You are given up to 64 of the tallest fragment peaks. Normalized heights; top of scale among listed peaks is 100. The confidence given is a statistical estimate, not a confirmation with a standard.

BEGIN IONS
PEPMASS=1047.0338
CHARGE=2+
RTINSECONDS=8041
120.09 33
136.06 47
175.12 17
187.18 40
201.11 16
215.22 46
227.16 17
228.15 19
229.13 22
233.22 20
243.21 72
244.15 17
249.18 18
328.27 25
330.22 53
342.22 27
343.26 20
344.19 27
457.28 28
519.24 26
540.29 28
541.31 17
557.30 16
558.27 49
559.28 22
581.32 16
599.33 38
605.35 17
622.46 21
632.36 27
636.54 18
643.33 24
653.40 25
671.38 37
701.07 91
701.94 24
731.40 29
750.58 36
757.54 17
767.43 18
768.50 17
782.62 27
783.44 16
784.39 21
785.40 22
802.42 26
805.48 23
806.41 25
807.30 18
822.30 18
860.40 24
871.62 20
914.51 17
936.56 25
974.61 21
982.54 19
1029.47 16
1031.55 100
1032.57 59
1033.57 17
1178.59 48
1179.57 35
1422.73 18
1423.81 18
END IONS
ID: TLDLDIMLFGNEVINTER, near certain, 99%
Matched intensity: 47%
Bond coverage: 13 of 17
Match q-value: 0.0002
Observed mass: 2092.053 Da
Order not shown by the fragments: T1-L2, L4-D5, N15-E17
Ions assigned:
175.12: y1
519.24: y4
632.36: y5
731.40: y6
860.40: y7
974.61: y8
1031.55: y9
1178.59: y10
1422.73: y12
215.22: b2
330.22: b3
558.27: b5
671.38: b6
802.42: b7
540.29: b5-H2O
653.40: b6-H2O
784.39: b7-H2O
785.40: b7-NH3
187.18: a2
643.33: a6
120.09: immonium F
559.28: b5+i
1032.57: y9+i
1179.57: y10+i
1423.81: y12+i

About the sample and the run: Digestion of the proteins employed trypsin. Recorded with HCD fragmentation (instrument: Orbitrap Fusion). Fragment m/z values are accurate only to about 0.5.